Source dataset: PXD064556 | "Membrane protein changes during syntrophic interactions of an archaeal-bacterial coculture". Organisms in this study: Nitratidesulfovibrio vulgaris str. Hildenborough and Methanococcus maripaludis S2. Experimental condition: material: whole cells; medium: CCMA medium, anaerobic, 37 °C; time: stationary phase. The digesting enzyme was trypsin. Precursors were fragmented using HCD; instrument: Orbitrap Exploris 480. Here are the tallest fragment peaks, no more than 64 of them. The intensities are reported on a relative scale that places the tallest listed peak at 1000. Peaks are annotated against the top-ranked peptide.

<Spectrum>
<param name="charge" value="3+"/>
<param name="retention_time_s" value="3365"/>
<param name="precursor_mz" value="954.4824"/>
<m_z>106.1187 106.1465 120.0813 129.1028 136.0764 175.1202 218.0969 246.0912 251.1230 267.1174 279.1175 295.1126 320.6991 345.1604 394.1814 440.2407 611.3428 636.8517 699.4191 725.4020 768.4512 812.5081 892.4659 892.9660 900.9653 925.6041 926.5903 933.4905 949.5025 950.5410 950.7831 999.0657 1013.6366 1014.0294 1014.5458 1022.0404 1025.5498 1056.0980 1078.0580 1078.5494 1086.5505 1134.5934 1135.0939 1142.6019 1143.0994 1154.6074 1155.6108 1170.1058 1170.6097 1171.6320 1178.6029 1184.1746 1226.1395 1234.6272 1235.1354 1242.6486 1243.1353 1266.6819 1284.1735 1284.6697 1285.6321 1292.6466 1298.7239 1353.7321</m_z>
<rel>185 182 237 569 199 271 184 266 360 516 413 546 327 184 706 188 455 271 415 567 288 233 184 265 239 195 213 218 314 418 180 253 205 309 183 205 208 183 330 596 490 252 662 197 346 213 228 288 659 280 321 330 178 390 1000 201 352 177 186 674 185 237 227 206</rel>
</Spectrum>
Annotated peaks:
- y1, 175.1202
- y4, 440.2407
- y7, 768.4512
- y10, 1025.5498
- y11, 1154.6074
- y13, 1353.7321
- y17^2+, 892.4659
- y20^2+, 1078.0580
- y21^2+, 1134.5934
- y22^2+, 1170.1058
- y23^2+, 1234.6272
- y24^2+, 1284.1735
- b2, 295.1126
- b3, 394.1814
- y14-NH3^2+, 725.4020
- y23-NH3^2+, 1226.1395
- a2, 267.1174
- imm F, 120.0813
- y17^2+ iso1, 892.9660
- y21^2+ iso1, 1135.0939
- y11 iso1, 1155.6108
- y22^2+ iso1, 1170.6097
- y23^2+ iso1, 1235.1354
Best candidate: M(ox)FVEALEEIAMDIAKEAADLSKHAGR
Estimated probability: 0.90
Other contenders: none
PTMs: oxidation on M1 | Elemental formula: C123H201N33O41S2 | Calculated monoisotopic mass: 2860.4099 Da | Explained intensity: 42% | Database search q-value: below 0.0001 | Protein: Archaeal histone A (HMmA, Q6M085) | Protein positions: 28-53 | Order taken from the database: M1-F2, E7-I9, A10-I13, A14-K15, A17-D19, L20-K22, H23-G25